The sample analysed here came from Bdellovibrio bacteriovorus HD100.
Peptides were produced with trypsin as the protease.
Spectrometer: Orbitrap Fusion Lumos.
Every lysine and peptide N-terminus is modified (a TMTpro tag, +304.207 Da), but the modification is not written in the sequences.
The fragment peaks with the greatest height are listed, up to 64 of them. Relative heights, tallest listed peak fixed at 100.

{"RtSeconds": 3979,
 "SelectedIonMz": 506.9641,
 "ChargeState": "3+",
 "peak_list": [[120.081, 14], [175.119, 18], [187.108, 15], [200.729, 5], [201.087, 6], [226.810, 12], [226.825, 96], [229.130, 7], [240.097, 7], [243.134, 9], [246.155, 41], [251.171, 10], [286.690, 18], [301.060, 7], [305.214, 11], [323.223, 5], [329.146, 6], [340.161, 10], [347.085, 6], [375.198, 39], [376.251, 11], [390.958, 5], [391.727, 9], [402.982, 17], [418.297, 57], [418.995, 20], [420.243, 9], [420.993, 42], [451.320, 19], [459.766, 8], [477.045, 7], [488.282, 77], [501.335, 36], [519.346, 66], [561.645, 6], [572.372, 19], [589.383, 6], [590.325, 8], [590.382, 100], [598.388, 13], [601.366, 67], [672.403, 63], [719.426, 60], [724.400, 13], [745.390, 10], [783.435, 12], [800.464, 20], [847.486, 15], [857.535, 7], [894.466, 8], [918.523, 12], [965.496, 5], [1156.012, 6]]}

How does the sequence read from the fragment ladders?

Precursor (3+) at m/z 506.9641: neutral mass 1517.870 Da.

y ions: C-terminus first, starting mass water plus a proton (19.018):
y1 175.119: +156.101 = R
y2 246.155: +71.036 = A
y3 375.198: +129.043 = E
y4 488.282: +113.084 = L/I
y5 601.366: +113.084 = L/I
y6 672.403: +71.037 = A
y7 800.464: +128.061 = Q
Spacing between the final y ion and MH+: 718.41 = a stretch that the mass alone does not identify

b-ion ladder, read starting at the N-terminus, from a single proton (1.007):
b1 418.297: +417.290 = L/I with the terminal +304.21
b2 519.346: +101.049 = T
b3 590.382: +71.036 = A
b4 719.426: +129.044 = E
b5 847.486: +128.060 = Q
b6 918.523: +71.037 = A

The spectrum is assigned to ITAEQALIEAR, calculated mass 1517.874 Da. The steps do not tell L from I, so the letters chosen there are not shown by the ladders.

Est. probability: 99%
Assigned peaks: 175.119: y1; 201.087: AE internal; 229.130: y2-NH3; 243.134: IE internal; 246.155: y2; 305.214: tag ion; 329.146: AEQ internal; 375.198: y3; 391.727: y7-H2O++; 418.297: b1; 488.282: y4; 501.335: b2-H2O; 519.346: b2; 572.372: b3-H2O; 590.382: b3; 601.366: y5; 672.403: y6; 719.426: b4; 783.435: y7-NH3; 800.464: y7; 847.486: b5; 918.523: b6